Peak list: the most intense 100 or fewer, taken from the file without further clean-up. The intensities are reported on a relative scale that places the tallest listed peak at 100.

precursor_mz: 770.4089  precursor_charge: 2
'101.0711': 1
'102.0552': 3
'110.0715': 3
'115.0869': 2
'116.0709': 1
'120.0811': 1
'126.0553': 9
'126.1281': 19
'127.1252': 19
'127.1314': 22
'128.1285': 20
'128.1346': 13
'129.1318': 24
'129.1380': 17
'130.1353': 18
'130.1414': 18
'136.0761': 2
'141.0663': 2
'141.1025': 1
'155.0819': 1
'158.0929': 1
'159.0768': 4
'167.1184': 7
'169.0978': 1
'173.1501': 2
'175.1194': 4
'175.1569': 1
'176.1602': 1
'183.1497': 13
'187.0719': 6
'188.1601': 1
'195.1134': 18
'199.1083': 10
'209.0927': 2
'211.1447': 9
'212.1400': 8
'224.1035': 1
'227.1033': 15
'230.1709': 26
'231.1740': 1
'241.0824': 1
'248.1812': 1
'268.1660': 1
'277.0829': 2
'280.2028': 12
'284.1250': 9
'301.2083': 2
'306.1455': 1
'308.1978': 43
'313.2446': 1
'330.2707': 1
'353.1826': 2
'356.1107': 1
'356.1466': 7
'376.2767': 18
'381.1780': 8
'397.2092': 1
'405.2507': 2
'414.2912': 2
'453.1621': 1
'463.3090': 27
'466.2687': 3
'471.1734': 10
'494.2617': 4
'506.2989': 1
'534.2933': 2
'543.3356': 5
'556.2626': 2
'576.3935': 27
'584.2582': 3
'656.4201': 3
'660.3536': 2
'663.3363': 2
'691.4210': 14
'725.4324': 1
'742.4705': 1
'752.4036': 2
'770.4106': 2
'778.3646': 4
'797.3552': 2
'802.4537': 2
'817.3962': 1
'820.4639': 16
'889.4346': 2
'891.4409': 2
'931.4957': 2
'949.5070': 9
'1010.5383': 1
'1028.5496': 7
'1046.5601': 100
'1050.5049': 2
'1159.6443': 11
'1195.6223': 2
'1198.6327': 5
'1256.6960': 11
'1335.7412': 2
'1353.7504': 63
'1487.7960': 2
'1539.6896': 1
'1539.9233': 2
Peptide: GEPPLPEEDLSK(tmt)
Certainty: confident, 99%
Mods: a TMT 6/10/11-plex tag on K12 | Chemical formula: C65[13C]4H111N14[15N]O24 | Theoretical neutral mass: 1538.8031 Da | Mass error: +0.1 ppm | Bonds covered: 10 of 11 | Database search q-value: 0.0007 | Protein's organism: Homo sapiens | Measured neutral mass: 1538.803 Da
Fragment annotation: 1046.5601: y7; 1353.7504: y10; 308.1978: internal PPL; 463.3090: y2; 576.3935: y3; 230.1709: whole tag; 129.1318: reporter ion; 127.1314: reporter ion; 128.1285: reporter ion; 127.1252: reporter ion; 126.1281: reporter ion; 130.1353: reporter ion; 130.1414: reporter ion; 195.1134: internal PP; 376.2767: y1; 129.1380: reporter ion; 820.4639: y5; 227.1033: internal EP; 691.4210: y4; 183.1497: internal PL-CO; 128.1346: reporter ion; 1256.6960: y9; 1159.6443: y8; 199.1083: internal EP-CO; 471.1734: internal PEED; 949.5070: y6; 284.1250: b3; 211.1447: internal PL; 381.1780: b4; 356.1466: internal PEE; 167.1184: internal PP-CO; 1028.5496: y7-H2O; 187.0719: b2; 494.2617: b5; 159.0768: a2; 584.2582: internal PEEDL; 102.0552: immonium E; 466.2687: a5; 534.2933: internal PPLPE; 802.4537: y5-H2O; 931.4957: y6-H2O; 663.3363: internal PPLPEE; 353.1826: a4; 405.2507: internal PPLP; 209.0927: internal EP-H2O; 770.4106: precursor^2; 1335.7412: y10-H2O; 231.1740: whole tag M+1

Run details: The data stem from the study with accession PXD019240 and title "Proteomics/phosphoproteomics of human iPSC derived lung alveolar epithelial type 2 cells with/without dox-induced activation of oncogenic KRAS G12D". The sample comes from Homo sapiens. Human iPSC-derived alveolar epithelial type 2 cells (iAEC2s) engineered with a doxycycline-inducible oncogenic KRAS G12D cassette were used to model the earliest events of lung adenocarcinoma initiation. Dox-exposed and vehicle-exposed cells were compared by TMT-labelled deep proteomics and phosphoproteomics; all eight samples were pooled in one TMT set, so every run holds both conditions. The sample: strain: iPSC line with NKX2-1 GFP and SFTPC tdTomato reporters; material: iPSC-derived alveolar epithelial type 2 cells; genotype: doxycycline-inducible KRAS G12D in AAVS1; extract: whole proteome; tmt mix: doxycycline vs vehicle. The sample was digested using trypsin. These spectra were measured on Q Exactive HF-X. Where isotope peaks gave a fragment's charge, it was converted to its singly charged m/z.